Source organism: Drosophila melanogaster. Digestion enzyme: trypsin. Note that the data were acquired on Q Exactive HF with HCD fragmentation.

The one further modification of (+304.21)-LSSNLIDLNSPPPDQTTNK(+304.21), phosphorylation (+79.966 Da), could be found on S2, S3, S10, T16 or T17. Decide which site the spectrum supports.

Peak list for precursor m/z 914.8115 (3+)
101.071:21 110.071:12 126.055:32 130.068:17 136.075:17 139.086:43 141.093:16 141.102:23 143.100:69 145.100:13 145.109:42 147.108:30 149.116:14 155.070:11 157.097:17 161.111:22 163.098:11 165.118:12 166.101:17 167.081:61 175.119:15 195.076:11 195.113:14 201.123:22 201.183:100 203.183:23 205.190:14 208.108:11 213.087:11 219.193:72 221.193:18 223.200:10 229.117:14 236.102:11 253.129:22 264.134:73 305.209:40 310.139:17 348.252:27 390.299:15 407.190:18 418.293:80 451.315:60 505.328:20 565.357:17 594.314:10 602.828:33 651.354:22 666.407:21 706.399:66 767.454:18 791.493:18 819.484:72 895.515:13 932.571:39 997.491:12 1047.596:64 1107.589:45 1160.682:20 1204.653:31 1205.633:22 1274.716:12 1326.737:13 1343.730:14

The signal assigned to y8++ at 602.828, y7 at 1107.589 and y8 at 1204.653 is compatible with S10 and not with T16. b4 at 706.399, b5 at 819.484 and b7 at 1047.596: consistent with S10, not with S3. Take y8++ at 602.828, y7 at 1107.589 and y8 at 1204.653: this evidence fits S10 and not T17. S10 bears the modification, and the peptide is (+304.21)-LSSNLIDLNS(+79.97)PPPDQTTNK(+304.21).

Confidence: almost certain
Annotated peaks: 101.071 Q immonium, 305.209 intact tag, 310.139 PPD internal, 390.299 a1, 407.190 PPPD internal, 418.293 b1, 451.315 y1, 505.328 b2, 565.357 y2, 594.314 y8-NH3++, 602.828 y8++, 651.354 y9++, 666.407 y3, 706.399 b4, 767.454 y4, 791.493 a5, 819.484 b5, 895.515 y5, 932.571 b6, 1047.596 b7, 1107.589 y7, 1160.682 b8, 1204.653 y8, 1274.716 b9, 1343.730 b10-H3PO4